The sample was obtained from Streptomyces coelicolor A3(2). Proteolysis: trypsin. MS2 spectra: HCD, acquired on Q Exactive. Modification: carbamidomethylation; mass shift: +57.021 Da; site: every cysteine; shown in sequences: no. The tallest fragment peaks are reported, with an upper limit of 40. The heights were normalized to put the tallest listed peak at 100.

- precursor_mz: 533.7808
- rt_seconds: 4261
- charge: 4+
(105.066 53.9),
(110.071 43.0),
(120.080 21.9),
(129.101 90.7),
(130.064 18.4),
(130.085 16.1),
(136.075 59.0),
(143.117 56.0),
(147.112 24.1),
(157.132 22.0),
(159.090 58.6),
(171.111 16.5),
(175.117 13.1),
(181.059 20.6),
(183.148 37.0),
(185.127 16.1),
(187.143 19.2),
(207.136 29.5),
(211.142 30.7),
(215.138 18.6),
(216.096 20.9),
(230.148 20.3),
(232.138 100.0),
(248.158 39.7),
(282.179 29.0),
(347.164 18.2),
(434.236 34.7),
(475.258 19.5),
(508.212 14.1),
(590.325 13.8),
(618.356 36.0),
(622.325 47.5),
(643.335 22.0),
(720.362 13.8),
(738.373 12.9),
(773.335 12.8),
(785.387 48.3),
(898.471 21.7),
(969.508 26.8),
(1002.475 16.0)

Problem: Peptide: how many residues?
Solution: Number of residues: 19.

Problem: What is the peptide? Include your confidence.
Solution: SQETGHTIVPLALYFKDGR
Chance of being right: 99%

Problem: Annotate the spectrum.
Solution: 110.071 is imm. H, 120.080 is imm. F, 136.075 is imm. Y, 157.132 is int(LA-CO), 159.090 is y4^3, 175.117 is y1, 183.148 is int(PL-CO), 185.127 is int(LA), 187.143 is int(TI-CO), 211.142 is int(PL), 215.138 is int(TI), 216.096 is b2, 232.138 is y2, 282.179 is int(PLA), 347.164 is y3, 475.258 is y4, 590.325 is y10^2, 622.325 is y5, 785.387 is y6, 898.471 is y7, 969.508 is y8

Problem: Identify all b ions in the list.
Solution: b2.

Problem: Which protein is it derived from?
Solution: SsrA-binding protein (smpB, Q9L1S9), residues 99 to 117.

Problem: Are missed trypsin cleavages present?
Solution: 1; cleavage was missed after K16.

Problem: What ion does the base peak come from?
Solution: m/z: 232.138 | Ion: y2 | Description: the last 2 residues (GR), charge 1+